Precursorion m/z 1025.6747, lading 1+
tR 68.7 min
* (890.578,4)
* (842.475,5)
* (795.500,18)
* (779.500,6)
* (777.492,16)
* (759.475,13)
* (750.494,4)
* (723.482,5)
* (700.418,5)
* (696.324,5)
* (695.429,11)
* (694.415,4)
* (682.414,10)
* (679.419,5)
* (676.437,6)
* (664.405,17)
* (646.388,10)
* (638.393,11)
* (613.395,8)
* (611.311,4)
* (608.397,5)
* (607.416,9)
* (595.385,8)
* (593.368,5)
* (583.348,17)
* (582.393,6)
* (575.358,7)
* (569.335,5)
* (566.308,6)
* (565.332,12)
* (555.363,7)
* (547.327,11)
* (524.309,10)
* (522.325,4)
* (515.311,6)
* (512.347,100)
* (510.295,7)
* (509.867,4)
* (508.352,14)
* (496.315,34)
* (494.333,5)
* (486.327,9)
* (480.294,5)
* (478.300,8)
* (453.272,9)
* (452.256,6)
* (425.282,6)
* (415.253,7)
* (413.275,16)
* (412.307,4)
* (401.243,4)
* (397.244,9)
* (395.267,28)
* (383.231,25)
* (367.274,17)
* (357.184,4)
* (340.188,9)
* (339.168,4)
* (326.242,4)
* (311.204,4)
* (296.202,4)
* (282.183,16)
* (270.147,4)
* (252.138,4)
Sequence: ILVSTPALLV (confident)
Modifications: none; Molecular formula: C49H88N10O13; Monoisotopic mass: 1024.6532 Da; Matched intensity: 50%; Cleavages seen: 5 of 9; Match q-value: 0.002; Protein match: Gap junction beta-1 protein (GJB1, P08034); Location: 82-91; Neutral mass: 1024.667 Da; Order not shown by the fragments: I1-V3, P6-A7, L9-V10
Assigned peaks: 512.347: y5; 496.315: b5-18; 395.267: int PALL; 383.231: int TPAL; 795.500: b8; 664.405: b7-18; 777.492: b8-18; 282.183: int PAL; 413.275: b4; 682.414: b7; 613.395: y6; 595.385: y6-18; 700.418: y7; 593.368: b6-18; 890.578: b9-18; 270.147: int TPA; 252.138: int TPA-18; 326.242: b3; 401.243: int LVST

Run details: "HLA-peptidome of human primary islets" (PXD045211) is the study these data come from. The sample was taken from Homo sapiens. Sample details: material: pancreatic islets; clinical group: non-diabetic donor; treatment: none (untreated); extract: HLA class I-bound peptides (W6/32 immunoprecipitation). The peptides were not produced by a protease digestion step. The instrument was timsTOF SCP.